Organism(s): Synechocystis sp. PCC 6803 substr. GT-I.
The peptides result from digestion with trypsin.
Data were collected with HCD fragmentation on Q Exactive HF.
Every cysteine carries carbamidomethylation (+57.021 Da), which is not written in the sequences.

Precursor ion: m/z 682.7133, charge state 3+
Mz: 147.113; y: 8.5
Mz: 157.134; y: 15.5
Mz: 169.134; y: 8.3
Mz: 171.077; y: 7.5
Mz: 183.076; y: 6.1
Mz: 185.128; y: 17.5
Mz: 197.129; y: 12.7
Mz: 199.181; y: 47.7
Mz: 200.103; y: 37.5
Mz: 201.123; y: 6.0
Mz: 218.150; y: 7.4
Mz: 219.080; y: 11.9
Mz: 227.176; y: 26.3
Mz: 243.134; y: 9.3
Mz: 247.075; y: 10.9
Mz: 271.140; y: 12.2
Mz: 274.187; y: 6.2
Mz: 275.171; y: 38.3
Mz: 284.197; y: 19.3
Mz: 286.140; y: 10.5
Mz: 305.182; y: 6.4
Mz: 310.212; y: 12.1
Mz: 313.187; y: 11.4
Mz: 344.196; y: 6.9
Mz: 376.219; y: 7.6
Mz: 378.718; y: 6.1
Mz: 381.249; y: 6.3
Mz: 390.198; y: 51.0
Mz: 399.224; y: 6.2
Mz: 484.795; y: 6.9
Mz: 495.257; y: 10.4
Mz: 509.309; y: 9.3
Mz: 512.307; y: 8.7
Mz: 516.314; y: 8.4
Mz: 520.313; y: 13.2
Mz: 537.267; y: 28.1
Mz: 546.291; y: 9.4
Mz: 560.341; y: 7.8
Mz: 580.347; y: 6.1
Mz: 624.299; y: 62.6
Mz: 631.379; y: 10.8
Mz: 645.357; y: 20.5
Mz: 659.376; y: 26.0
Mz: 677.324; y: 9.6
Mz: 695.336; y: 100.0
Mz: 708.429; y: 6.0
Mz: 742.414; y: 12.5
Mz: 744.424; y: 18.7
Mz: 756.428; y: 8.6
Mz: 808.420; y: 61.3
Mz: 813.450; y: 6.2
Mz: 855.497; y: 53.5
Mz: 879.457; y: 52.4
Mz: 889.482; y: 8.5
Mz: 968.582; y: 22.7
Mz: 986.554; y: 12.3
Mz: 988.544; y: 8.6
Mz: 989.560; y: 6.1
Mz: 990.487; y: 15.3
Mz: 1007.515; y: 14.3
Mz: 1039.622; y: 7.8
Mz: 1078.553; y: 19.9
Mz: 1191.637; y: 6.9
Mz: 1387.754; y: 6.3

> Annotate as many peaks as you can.
y7 (695.336), y6 (624.299), y8 (808.420), b8 (855.497), y9 (879.457), y4 (390.198), a2 (199.181), y3 (275.171), int(AQ) (200.103), y5 (537.267), b2 (227.176), b6 (659.376), b9 (968.582), y11 (1078.553), b3 (284.197), int(IA) (185.128), int(IA-CO) (157.134), y10-NH3 (990.487), y10 (1007.515), int(PV) (197.129), int(AQA) (271.140), int(PVI) (310.212), int(IAQ) (313.187), a6 (631.379), int(GLD) (286.140), y10-H2O 2+ (495.257), y7-H2O (677.324), int(PVIAQ) (509.309), b5 (512.307), b7 (756.428), y1 (147.113), int(PV-CO) (169.134), b10 (1039.622), y2 (218.150), int(FPV) (344.196), y12 (1191.637), int(PVIA) (381.249), y14 (1387.754), int(LGLD) (399.224), int(PVIAQA) (580.347), y2-NH3 (201.123)

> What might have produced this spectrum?
LLGLDFPVIAQAIASFN[Deamidated]GAK
Confidence: very strong
Alternative assignments: none

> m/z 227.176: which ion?
The signal at m/z 227.176 is annotated b2: the first 2 residues (LL), charge 1+.